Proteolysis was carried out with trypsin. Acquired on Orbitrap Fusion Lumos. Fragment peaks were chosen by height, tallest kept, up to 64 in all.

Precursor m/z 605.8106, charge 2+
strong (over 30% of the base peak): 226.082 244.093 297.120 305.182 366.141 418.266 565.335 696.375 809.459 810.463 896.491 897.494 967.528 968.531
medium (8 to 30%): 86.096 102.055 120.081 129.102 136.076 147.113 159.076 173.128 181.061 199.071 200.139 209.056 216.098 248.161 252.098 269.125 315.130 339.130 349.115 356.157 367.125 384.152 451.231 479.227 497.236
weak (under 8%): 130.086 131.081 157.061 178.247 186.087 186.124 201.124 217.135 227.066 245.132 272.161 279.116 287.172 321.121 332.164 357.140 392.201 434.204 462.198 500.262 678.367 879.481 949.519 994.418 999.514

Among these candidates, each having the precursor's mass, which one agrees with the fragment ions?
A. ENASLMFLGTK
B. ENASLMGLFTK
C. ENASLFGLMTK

A, which is ENASLMFLGTK. b and y ions with a match: 11 for A, 9 for B and 8 for C.

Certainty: firm, 99%
Annotation: 86.096 (L/I immonium); 102.055 (a1); 120.081 (F immonium); 129.102 (y1-H2O); 130.086 (y1-NH3); 131.081 (int. AS-CO); 147.113 (y1); 159.076 (int. AS); 173.128 (int. SL-CO); 186.087 (int. NA); 201.124 (int. SL); 216.098 (a2); 217.135 (int. LM-CO); 226.082 (b2-H2O); 227.066 (b2-NH3); 244.093 (b2); 245.132 (int. LM); 248.161 (y2); 272.161 (int. ASL); 279.116 (int. MF); 287.172 (y3-H2O); 297.120 (b3-H2O); 305.182 (y3); 315.130 (b3); 332.164 (int. SLM); 384.152 (b4-H2O); 392.201 (int. LMF); 418.266 (y4); 497.236 (b5-H2O); 565.335 (y5); 678.367 (y6-H2O); 696.375 (y6); 809.459 (y7); 810.463 (y7 M+1); 896.491 (y8); 897.494 (y8 M+1); 949.519 (y9-H2O); 967.528 (y9); 968.531 (y9 M+1)